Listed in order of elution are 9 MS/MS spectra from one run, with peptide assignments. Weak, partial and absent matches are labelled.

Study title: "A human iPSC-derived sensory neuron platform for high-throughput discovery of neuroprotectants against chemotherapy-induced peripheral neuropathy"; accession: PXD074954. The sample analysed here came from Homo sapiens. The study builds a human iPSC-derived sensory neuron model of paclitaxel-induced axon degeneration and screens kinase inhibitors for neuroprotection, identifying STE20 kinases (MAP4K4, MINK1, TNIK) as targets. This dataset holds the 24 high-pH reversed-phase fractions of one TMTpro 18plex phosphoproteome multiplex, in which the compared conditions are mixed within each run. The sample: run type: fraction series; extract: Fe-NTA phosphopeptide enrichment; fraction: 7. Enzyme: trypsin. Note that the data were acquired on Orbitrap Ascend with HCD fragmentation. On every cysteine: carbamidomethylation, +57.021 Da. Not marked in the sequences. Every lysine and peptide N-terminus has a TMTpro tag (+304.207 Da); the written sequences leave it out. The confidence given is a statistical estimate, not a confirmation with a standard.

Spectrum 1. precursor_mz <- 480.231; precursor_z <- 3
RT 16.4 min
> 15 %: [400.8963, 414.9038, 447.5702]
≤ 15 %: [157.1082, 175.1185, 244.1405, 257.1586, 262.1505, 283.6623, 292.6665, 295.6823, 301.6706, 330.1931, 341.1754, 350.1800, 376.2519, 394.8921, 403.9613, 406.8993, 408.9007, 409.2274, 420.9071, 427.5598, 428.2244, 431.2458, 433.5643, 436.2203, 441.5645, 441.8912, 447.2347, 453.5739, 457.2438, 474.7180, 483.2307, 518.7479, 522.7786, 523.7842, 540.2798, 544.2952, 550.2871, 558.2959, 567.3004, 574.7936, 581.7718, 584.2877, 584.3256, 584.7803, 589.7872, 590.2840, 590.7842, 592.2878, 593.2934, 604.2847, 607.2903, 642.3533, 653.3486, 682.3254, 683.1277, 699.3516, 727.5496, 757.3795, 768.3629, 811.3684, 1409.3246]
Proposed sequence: AHEDRPS[+79.9663]SR
Confidence: fairly high
Monoisotopic mass: 1437.6686 Da
Matched intensity: 46%
Bonds covered: 7 of 8
Neutral mass: 1437.671 Da
Explained peaks: y1-H2O (157.1082), y1 (175.1185), y2-H2O (244.1405), b2 2+ (257.1586), y2 (262.1505), y5-H3PO4 2+ (292.6665), y6-H3PO4 2+ (350.1800), b1 (376.2519), y4-H3PO4 (428.2244), precursor-H3PO4 3+ (447.5702), b5 2+ (457.2438), y8-H3PO4 2+ (483.2307), b7-H3PO4 2+ (540.2798), y5-H3PO4 (584.3256), b3 (642.3533), y6-H3PO4 (699.3516), b4 (757.3795)

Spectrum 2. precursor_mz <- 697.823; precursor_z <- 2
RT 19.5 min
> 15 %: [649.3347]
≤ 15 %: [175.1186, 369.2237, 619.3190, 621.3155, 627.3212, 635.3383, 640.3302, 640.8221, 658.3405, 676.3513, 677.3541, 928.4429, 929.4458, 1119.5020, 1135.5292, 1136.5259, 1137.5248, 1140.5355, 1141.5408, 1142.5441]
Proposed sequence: SGGDTHS[+79.9663]PPR
Confidence: medium
Not ruled out: SGGDT[+79.9663]HSPPR (very low)
Localization is not certain.
Neutral mass: 1393.631 Da
Explained peaks (top candidate): y1 (175.1186), y3 (369.2237), b4 (621.3155), y6-H3PO4 (676.3513), b7-H3PO4 (928.4429)

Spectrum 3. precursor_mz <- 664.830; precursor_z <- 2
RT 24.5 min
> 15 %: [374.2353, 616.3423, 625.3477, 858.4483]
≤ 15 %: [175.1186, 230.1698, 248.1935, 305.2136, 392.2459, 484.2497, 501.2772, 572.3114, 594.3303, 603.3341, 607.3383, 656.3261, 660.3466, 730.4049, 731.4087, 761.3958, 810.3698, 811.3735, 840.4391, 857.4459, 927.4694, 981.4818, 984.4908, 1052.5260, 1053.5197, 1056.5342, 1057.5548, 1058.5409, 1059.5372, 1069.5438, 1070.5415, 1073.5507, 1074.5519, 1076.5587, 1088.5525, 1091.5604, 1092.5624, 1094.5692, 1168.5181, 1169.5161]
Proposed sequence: S[+79.9663]PTSAPTQR
Confidence: fairly high
Monoisotopic mass: 1327.6458 Da
Matched intensity: 10%
Bonds covered: 4 of 8
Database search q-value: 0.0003
Neutral mass: 1327.645 Da
Explained peaks: y1 (175.1186), whole tag (305.2136), y4-NH3 (484.2497), y4 (501.2772), y5 (572.3114), precursor-NH3 2+ (656.3261), b5-H3PO4 (730.4049), b5-H2O (810.3698), y8 (857.4459)

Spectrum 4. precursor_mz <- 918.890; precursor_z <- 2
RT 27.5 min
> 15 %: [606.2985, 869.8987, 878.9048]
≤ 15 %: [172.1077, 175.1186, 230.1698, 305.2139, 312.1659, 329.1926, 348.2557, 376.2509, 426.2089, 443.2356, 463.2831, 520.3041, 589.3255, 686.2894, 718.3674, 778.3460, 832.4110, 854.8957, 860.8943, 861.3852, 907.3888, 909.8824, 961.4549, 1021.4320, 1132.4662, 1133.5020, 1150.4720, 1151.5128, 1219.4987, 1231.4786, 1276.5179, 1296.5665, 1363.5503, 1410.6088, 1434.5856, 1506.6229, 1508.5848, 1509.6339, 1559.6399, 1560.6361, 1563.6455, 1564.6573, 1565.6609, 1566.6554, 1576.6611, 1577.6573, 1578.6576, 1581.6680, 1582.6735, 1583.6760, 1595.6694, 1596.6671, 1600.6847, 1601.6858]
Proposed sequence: ASGS[+79.9663]ENEGDYNPGR
Confidence: high
Monoisotopic mass: 1835.7648 Da
Matched intensity: 63%
Bonds covered: 11 of 13
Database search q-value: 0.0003
Neutral mass: 1835.765 Da
Explained peaks: y1 (175.1186), whole tag (305.2139), y3-NH3 (312.1659), y3 (329.1926), a1 (348.2557), b1 (376.2509), y4-NH3 (426.2089), y4 (443.2356), b2 (463.2831), b3 (520.3041), b4-H3PO4 (589.3255), y5 (606.2985), b5-H3PO4 (718.3674), y7 (778.3460), b6-H3PO4 (832.4110), precursor-H3PO4 2+ (869.8987), y8 (907.3888), precursor-H2O 2+ (909.8824), b7-H3PO4 (961.4549), y9 (1021.4320), y10-H2O (1132.4662), b9-H3PO4 (1133.5020), y10 (1150.4720), y11-H3PO4 (1219.4987), b9 (1231.4786), y12-H3PO4 (1276.5179), b10-H3PO4 (1296.5665), y13-H3PO4 (1363.5503), b11-H3PO4 (1410.6088), b11 (1508.5848)

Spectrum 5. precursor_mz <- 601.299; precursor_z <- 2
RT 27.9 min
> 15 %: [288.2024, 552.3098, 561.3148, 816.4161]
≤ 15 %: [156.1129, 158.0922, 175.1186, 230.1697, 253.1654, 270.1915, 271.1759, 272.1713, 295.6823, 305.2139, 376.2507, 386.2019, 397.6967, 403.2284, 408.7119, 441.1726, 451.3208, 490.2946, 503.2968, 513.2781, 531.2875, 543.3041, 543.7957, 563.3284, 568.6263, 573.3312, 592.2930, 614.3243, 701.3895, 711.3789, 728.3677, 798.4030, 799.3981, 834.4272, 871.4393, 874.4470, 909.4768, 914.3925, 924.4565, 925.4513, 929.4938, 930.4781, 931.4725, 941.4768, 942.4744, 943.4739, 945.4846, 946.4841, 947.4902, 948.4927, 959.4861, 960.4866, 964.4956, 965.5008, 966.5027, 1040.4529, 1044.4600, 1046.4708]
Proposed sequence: ANT[+79.9663]QDLR
Confidence: high
Monoisotopic mass: 1200.5825 Da
Matched intensity: 63%
Bonds covered: 6 of 6
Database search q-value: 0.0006
Neutral mass: 1200.583 Da
Explained peaks: y1-NH3 (158.0922), y1 (175.1186), y2-H2O (270.1915), y2-NH3 (271.1759), y2 (288.2024), whole tag (305.2139), b1 (376.2507), y3-NH3 (386.2019), y3 (403.2284), b2 (490.2946), y4-H2O (513.2781), y4 (531.2875), precursor-H3PO4 2+ (552.3098), b3-H3PO4 (573.3312), precursor-H2O 2+ (592.2930), y5-H3PO4 (614.3243), b4-H3PO4 (701.3895), y6-H3PO4 (728.3677), b5-H3PO4 (816.4161), b5 (914.3925), b6-H3PO4 (929.4938)

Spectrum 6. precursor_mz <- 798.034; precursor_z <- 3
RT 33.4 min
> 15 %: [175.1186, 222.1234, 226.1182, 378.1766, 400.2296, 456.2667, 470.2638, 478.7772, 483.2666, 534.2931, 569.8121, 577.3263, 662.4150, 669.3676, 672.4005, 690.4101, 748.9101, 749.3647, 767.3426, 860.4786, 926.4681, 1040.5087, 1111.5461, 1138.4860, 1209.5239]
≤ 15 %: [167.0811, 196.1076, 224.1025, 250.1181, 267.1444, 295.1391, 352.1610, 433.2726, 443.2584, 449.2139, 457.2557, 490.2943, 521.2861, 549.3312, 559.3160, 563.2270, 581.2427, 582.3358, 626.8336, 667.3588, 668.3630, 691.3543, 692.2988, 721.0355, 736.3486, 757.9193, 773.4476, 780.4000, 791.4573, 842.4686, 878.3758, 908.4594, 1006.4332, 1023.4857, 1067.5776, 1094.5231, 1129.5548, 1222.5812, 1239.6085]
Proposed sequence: QGSITS[+79.9663]PQANEQSVT[+79.9663]PQR
Confidence: high
Monoisotopic mass: 2391.0793 Da
Matched intensity: 61%
Bonds covered: 11 of 17
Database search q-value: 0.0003
Neutral mass: 2391.080 Da
Explained peaks: y1 (175.1186), PQ internal (226.1182), y3 (400.2296), b1 (433.2726), y4-H3PO4 (483.2666), b2 (490.2943), a3 (549.3312), b3-H2O (559.3160), y4-H2O (563.2270), b3 (577.3263), y4 (581.2427), y5-H3PO4 (582.3358), a4 (662.4150), y6-H3PO4 (669.3676), b4-H2O (672.4005), b4 (690.4101), y6 (767.3426), b5-H2O (773.4476), b5 (791.4573), b6-H3PO4 (860.4786), y7-NH3 (878.3758), y8-H3PO4 (926.4681), y8-H2O (1006.4332), y9-H3PO4 (1040.5087), y10-H3PO4 (1111.5461), y9 (1138.4860), y10 (1209.5239), y11-H3PO4 (1239.6085)

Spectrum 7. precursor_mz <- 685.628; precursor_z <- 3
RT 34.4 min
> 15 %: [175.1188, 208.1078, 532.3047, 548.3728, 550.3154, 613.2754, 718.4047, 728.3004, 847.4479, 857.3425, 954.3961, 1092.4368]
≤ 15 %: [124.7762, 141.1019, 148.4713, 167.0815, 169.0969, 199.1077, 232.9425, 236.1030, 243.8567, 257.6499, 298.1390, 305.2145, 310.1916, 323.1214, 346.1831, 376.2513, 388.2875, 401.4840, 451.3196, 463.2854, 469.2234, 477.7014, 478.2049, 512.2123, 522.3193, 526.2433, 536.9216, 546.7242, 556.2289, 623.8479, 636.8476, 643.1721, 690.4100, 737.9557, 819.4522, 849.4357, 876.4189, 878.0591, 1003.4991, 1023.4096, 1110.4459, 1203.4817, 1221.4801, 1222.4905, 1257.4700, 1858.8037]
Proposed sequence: ASSPAESS[+79.9663]PEDSGYMR
Confidence: high
Monoisotopic mass: 2053.8625 Da
Matched intensity: 64%
Bonds covered: 12 of 15
Neutral mass: 2053.862 Da
Explained peaks: PA-CO internal (141.1019), PA internal (169.0969), y1 (175.1188), y5-H2O 2+ (298.1390), whole tag (305.2145), b1 (376.2513), b2 (463.2854), y3 (469.2234), y8 2+ (477.7014), y9-H3PO4 2+ (512.2123), a3 (522.3193), y4 (526.2433), b3-H2O (532.3047), b3 (550.3154), y5 (613.2754), a5 (690.4100), b5 (718.4047), y6 (728.3004), a6 (819.4522), b6 (847.4479), y7 (857.3425), y8 (954.3961), b8-H3PO4 (1003.4991), y9-H3PO4 (1023.4096), y10-H3PO4 (1110.4459)

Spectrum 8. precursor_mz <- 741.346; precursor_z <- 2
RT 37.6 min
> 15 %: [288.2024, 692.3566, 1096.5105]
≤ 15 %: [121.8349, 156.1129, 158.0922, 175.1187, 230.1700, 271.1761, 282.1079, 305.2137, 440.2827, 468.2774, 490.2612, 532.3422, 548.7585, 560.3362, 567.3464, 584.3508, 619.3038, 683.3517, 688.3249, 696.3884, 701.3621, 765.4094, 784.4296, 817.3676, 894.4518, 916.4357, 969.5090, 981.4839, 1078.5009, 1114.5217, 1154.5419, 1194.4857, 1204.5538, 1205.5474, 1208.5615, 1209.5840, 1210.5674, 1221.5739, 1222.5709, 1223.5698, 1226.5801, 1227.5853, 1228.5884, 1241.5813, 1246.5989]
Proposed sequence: YVES[+79.9663]ESDLR
Confidence: high
Monoisotopic mass: 1480.6771 Da
Matched intensity: 68%
Bonds covered: 7 of 8
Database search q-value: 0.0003
Neutral mass: 1480.677 Da
Explained peaks: y1-NH3 (158.0922), y1 (175.1187), y2-NH3 (271.1761), y2 (288.2024), whole tag (305.2137), a1 (440.2827), b1 (468.2774), y4 (490.2612), b2 (567.3464), y5 (619.3038), y6-H3PO4 (688.3249), precursor-H3PO4 2+ (692.3566), b3 (696.3884), b4-H3PO4 (765.4094), y7-H3PO4 (817.3676), b5-H3PO4 (894.4518), y8-H3PO4 (916.4357), b6-H3PO4 (981.4839), b7-H3PO4 (1096.5105), b7 (1194.4857), b8-H3PO4 (1209.5840)

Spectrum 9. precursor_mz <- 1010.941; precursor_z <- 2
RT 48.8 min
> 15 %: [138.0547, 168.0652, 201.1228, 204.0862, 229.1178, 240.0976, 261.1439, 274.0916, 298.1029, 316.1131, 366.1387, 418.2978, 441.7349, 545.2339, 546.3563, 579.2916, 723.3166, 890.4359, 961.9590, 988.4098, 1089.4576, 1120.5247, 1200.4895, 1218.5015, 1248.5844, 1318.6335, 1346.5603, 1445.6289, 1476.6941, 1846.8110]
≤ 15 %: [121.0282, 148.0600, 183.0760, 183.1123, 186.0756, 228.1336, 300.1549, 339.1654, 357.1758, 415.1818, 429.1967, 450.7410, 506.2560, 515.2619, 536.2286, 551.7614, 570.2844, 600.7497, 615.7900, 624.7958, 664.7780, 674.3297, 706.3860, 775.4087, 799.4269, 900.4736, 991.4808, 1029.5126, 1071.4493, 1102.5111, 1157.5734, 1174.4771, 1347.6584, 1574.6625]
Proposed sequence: LQCS[+79.9663]DTEQVEADLE
Confidence: high
Monoisotopic mass: 2019.8669 Da
Matched intensity: 55%
Bonds covered: 11 of 13
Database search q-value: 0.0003
Neutral mass: 2019.867 Da
Explained peaks: y1 (148.0600), VE-CO internal (201.1228), QV internal (228.1336), VE internal (229.1178), y2 (261.1439), EAD-H2O internal (298.1029), VEA internal (300.1549), EAD internal (316.1131), EQV-H2O internal (339.1654), EQV internal (357.1758), VEAD internal (415.1818), b1 (418.2978), y4-H2O (429.1967), b2 (546.3563), b3 (706.3860), b4-H3PO4 (775.4087), b5-H3PO4 (890.4359), precursor-H3PO4 2+ (961.9590), b5 (988.4098), b6-H3PO4 (991.4808), b6-H2O (1071.4493), b6 (1089.4576), b7-H3PO4 (1120.5247), b7-H2O (1200.4895), b7 (1218.5015), b8-H3PO4 (1248.5844), b8 (1346.5603), b9-H3PO4 (1347.6584), b9 (1445.6289), b10-H3PO4 (1476.6941), b10 (1574.6625)